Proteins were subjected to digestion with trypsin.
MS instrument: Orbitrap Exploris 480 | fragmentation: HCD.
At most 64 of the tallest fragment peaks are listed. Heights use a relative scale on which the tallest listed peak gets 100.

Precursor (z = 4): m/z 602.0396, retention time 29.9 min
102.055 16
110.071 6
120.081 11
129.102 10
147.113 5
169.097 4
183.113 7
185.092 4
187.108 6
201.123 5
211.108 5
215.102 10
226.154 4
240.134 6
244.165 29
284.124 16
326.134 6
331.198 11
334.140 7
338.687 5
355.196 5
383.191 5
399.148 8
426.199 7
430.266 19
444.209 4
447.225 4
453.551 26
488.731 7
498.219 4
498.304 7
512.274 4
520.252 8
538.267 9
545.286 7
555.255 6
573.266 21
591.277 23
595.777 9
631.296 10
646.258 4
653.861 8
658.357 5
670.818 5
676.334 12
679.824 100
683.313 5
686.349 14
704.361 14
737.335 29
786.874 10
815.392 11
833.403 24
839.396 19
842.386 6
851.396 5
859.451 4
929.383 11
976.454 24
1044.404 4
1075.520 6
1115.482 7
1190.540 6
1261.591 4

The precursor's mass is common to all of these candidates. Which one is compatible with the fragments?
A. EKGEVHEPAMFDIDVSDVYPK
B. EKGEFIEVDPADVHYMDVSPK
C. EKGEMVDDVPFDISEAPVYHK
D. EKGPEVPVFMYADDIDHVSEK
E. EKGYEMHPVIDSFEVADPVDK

Best fit: B
b and y ions with a match: 3 for A, 23 for B, 2 for C, 1 for D and 1 for E.

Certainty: secure, 99%
What each peak is: a1 at 102.055, H immonium at 110.071, F immonium at 120.081, y1-H2O at 129.102, y1 at 147.113, int. PA at 169.097, int. SP at 185.092, int. VS at 187.108, int. VD at 215.102, y2-H2O at 226.154, b2-H2O at 240.134, y2 at 244.165, int. DPA at 284.124, y3 at 331.198, int. GEF at 334.140, int. VDPA at 383.191, int. DPAD at 399.148, b4-H2O at 426.199, y4 at 430.266, b4 at 444.209, int. GEFI at 447.225, y12(3+) at 453.551, y8(2+) at 488.731, int. PADVH at 520.252, y9(2+) at 538.267, b5-H2O at 573.266, b5 at 591.277, y10(2+) at 595.777, y11(2+) at 631.296, y12-H2O(2+) at 670.818, y6 at 676.334, y12(2+) at 679.824, int. PADVHY at 683.313, b6-H2O at 686.349, b6 at 704.361, y13(2+) at 737.335, y14(2+) at 786.874, b7-H2O at 815.392, b7 at 833.403, y7 at 839.396, y15-H2O(2+) at 842.386, y15(2+) at 851.396, y8 at 976.454, y9 at 1075.520, y10 at 1190.540, y11 at 1261.591